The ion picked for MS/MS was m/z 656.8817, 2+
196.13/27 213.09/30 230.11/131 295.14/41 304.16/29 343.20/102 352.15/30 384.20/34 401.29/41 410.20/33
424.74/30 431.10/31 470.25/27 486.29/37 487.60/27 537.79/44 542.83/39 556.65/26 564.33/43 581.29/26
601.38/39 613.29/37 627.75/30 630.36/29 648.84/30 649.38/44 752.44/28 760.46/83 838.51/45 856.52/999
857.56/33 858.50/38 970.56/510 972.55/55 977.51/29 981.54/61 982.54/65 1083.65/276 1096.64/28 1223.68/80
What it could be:
#1 TQINPTGTVLLR [90%]
PTMs: none
Formula: C57H101N17O18
Monoisotopic mass: 1311.7510 Da
Precursor mass error: -1.7 ppm
Explained intensity: 62%
Backbone bonds with an ion: 3 of 11
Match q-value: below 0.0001
Order not shown by the fragments: T1-Q2, P5-R12
Marked peaks: y8 856.52, y9 970.56, y10 1083.65, b2 230.11, b3 343.20, y8-H2O 838.51, b2-NH3 213.09

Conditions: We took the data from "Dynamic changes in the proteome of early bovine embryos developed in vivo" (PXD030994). Derived from Bos taurus. Conditions of this sample: strain: Holstein (donor dams); material: pooled embryos; setting: developed in vivo; time: blastocyst. Digestion: trypsin. Data were collected on timsTOF Pro.